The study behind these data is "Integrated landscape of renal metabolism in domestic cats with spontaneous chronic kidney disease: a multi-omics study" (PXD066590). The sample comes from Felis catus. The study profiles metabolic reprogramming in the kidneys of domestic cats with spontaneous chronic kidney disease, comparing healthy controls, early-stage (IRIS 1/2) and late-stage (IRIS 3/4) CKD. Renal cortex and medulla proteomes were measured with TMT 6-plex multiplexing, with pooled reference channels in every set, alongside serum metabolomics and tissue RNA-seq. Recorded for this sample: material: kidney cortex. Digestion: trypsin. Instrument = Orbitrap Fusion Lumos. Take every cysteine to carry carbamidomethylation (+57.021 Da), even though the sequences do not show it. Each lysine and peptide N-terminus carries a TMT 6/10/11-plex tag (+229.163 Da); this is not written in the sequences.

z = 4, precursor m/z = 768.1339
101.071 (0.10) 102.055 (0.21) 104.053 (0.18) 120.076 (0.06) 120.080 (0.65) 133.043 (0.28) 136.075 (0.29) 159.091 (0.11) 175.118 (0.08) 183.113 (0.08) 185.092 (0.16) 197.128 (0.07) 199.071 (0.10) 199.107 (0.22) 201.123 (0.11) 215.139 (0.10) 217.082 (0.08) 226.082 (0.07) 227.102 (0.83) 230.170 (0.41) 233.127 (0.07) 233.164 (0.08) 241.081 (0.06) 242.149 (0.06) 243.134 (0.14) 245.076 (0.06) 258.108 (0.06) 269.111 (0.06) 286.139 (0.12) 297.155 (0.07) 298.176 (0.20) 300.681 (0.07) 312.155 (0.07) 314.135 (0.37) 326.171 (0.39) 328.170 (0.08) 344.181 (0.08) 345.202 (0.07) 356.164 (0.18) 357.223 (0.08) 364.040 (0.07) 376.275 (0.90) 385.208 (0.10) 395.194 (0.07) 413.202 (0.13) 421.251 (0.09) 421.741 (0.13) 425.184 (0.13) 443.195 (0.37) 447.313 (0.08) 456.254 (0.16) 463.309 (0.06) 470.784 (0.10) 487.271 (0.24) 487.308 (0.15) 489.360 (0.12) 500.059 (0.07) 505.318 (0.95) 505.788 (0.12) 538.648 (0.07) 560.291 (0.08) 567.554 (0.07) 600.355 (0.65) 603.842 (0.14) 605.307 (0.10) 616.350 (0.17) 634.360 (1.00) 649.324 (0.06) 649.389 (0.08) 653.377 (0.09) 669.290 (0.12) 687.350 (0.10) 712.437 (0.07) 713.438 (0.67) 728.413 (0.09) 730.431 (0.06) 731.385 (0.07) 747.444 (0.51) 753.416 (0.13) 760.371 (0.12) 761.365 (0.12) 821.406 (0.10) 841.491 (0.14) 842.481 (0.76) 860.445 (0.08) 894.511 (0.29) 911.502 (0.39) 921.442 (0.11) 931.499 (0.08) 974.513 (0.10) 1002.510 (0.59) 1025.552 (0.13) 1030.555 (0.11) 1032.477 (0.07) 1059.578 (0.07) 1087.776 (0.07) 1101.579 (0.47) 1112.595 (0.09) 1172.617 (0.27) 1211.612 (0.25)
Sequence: QELIECVANSDEQLGEMFLEEK, probability 0.99
Mods: only the fixed ones
Formula: C126[13C]8H215N29[15N]2O46S2
Calculated mass: 3068.5088 Da
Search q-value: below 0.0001
Source protein: Elongation factor G, mitochondrial (GFM1, A0ABI7WXX5)
Neutral mass: 3068.506 Da
Residues the ladder does not order: Q1-E2, N9-L14, G15-E16
Peak annotations: 101.07 (immonium Q), 102.06 (immonium E), 104.05 (immonium M), 120.08 (immonium F), 133.04 (immonium C(cam)), 215.14 (internal EL-28), 217.08 (internal DE-28), 230.17 (tag ion), 242.15 (internal QL), 243.13 (internal EL), 245.08 (internal DE), 258.11 (internal EQ), 376.28 (y1), 487.27 (b2), 487.31 (y2-18), 505.32 (y2), 600.36 (b3), 616.35 (y3-18), 634.36 (y3), 713.44 (b4), 747.44 (y4), 842.48 (b5), 894.51 (y5), 974.51 (a6), 1002.51 (b6), 1025.55 (y6), 1101.58 (b7), 1172.62 (b8), 1211.61 (y8)